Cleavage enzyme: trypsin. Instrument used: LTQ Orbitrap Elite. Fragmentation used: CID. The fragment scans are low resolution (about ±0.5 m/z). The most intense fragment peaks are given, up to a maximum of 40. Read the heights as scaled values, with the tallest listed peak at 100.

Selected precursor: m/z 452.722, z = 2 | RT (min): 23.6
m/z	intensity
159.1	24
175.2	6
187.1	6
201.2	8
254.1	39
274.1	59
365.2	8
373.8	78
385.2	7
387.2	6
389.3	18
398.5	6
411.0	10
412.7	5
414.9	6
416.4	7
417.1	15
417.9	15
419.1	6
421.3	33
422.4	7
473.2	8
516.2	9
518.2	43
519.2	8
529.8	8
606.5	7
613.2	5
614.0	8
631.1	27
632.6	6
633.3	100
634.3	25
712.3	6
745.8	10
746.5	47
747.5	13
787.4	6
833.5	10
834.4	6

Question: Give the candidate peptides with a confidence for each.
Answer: ASLDEDVR [0.99]

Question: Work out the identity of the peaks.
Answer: {"175.2": "y1", "274.1": "y2", "389.3": "y3", "518.2": "y4", "633.3": "y5", "746.5": "y6", "373.8": "y6++", "833.5": "y7", "417.1": "y7++", "159.1": "b2", "387.2": "b4", "516.2": "b5", "631.1": "b6", "254.1": "b3-H2O", "613.2": "b6-H2O", "712.3": "b7-H2O", "519.2": "y4 iso1", "634.3": "y5 iso1", "747.5": "y6 iso1", "834.4": "y7 iso1"}

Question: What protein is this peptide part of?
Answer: Peptidase MA-like domain-containing protein (MXAN_5875, Q1D011, Myxococcus xanthus), residues 459 to 466.

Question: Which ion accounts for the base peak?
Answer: You are looking at y5 at m/z 633.3, which corresponds to the last 5 residues (DEDVR), charge 1+.

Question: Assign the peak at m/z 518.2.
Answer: m/z 518.2 is assigned as y4, that is, the last 4 residues (EDVR), charge 1+.